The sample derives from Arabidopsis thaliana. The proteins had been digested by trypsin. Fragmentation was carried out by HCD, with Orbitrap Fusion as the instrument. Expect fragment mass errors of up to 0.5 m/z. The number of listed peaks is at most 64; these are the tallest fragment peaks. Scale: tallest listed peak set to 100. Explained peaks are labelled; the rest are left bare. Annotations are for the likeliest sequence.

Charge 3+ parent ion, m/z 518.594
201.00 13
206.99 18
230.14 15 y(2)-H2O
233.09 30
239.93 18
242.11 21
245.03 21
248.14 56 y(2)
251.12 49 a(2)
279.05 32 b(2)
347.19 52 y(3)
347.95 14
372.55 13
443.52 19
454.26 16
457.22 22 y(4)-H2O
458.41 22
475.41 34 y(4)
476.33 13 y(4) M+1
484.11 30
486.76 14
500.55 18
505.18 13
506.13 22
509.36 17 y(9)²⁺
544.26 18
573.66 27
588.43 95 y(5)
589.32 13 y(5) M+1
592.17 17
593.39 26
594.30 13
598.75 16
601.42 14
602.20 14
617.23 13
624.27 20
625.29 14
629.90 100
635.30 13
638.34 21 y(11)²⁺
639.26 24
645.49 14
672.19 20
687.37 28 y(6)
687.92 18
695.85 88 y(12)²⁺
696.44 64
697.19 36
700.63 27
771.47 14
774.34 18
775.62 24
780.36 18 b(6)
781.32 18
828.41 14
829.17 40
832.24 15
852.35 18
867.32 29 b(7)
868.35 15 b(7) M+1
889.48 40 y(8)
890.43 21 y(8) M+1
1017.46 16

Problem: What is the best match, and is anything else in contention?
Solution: YDEEKDSVLQVTK (confidence 99%)